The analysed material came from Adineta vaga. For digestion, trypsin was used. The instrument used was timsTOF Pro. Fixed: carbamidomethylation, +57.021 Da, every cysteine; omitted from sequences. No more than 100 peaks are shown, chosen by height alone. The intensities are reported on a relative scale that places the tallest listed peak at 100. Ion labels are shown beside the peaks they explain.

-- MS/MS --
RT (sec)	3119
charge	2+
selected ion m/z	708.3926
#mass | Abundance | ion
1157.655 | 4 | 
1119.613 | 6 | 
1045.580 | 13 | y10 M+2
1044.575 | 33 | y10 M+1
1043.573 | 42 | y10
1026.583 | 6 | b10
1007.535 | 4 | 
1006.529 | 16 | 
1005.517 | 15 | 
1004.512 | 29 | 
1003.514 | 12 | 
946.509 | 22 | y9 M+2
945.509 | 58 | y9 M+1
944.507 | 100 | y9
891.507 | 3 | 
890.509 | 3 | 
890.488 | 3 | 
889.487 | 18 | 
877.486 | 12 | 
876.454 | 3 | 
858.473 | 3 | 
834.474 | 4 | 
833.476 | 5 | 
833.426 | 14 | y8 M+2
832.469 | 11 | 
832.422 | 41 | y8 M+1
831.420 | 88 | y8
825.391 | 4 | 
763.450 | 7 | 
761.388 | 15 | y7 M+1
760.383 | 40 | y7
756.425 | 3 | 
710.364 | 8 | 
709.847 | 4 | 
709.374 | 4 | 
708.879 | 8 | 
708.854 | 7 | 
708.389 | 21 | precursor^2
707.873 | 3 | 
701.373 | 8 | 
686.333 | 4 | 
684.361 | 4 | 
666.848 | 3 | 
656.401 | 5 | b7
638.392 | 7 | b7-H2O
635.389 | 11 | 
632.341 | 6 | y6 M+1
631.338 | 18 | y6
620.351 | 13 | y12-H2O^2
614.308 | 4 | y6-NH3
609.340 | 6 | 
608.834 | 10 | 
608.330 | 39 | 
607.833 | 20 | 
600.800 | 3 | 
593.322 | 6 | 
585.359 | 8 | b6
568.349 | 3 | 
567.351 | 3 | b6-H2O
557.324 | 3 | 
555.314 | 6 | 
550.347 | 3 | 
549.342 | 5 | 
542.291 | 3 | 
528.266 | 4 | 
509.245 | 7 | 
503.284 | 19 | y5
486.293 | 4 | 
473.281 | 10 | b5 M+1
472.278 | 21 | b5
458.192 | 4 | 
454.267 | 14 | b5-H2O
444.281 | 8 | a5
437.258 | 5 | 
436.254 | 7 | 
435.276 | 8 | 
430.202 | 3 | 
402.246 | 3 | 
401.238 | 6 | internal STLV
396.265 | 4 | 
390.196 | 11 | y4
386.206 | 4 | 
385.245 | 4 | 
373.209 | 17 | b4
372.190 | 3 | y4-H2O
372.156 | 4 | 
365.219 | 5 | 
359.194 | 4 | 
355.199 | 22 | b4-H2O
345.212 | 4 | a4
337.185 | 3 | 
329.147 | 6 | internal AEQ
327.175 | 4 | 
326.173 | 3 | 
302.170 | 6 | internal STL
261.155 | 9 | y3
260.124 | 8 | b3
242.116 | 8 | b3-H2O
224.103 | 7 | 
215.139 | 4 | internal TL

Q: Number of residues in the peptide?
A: Length: 14 residues.

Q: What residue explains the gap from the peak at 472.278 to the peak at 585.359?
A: The gap equals 113.081 and corresponds to leucine or isoleucine (L/I), which has a residue mass of 113.084.

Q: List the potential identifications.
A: {"ASTLVLAEQIEGGK": "99%"}